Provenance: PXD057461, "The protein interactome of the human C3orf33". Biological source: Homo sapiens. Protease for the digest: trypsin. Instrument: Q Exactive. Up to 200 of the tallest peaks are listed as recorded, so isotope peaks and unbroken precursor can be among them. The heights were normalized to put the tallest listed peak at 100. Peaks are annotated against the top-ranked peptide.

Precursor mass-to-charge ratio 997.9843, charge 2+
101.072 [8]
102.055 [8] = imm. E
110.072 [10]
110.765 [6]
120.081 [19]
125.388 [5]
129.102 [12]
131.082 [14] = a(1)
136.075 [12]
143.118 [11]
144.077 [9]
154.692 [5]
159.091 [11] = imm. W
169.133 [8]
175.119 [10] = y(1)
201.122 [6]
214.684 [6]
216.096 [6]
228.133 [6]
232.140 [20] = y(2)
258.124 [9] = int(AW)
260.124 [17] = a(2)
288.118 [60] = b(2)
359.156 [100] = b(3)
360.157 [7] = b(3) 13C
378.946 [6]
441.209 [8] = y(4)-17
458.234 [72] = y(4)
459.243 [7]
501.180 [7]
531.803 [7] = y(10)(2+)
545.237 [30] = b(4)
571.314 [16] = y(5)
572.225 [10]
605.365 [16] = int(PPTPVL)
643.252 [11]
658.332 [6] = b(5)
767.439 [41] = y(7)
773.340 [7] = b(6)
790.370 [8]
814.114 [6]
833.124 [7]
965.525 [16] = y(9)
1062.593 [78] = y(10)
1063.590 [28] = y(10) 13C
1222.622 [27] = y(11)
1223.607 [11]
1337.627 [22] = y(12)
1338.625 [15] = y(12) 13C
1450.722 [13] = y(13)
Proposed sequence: [Carbamidomethyl]-TEAWLDC[Carbamidomethyl]PPTPVLPEGR
Match confidence: possible
Runners-up: TE[Carbamidomethyl]AWLDC[Carbamidomethyl]PPTPVLPEGR (unlikely)
The doubt is over which residue is modified.